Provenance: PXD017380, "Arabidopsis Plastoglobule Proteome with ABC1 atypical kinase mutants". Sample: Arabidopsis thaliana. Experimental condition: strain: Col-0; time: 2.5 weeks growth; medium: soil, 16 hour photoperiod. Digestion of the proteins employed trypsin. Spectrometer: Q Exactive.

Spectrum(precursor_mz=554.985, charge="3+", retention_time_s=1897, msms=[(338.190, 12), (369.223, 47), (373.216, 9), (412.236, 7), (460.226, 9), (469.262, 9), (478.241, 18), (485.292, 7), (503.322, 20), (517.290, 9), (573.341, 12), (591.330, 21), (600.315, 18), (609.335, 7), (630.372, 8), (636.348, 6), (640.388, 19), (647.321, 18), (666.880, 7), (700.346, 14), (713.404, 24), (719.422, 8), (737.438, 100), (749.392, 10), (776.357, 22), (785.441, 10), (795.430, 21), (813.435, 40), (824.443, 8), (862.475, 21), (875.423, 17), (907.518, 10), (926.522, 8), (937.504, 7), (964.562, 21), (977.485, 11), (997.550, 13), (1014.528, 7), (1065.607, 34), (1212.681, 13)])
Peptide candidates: {"LHSLFTGGIPHATAIK": 0.99}
Formula: C77H123N21O20
Calculated monoisotopic mass: 1661.9253 Da
Bond coverage: 9 of 15
Residues whose order the peaks leave open: H2-S3, A12-K16
Peak annotations:
mz,ion
338.190,b3
369.223,y7²⁺
503.322,y5
517.290,y15³⁺
591.330,int(PHATAI)
640.388,y6
719.422,y7-H2O
737.438,y7
785.441,a8
795.430,b8-H2O
813.435,b8
926.522,b9
964.562,y10
1065.607,y11
1212.681,y12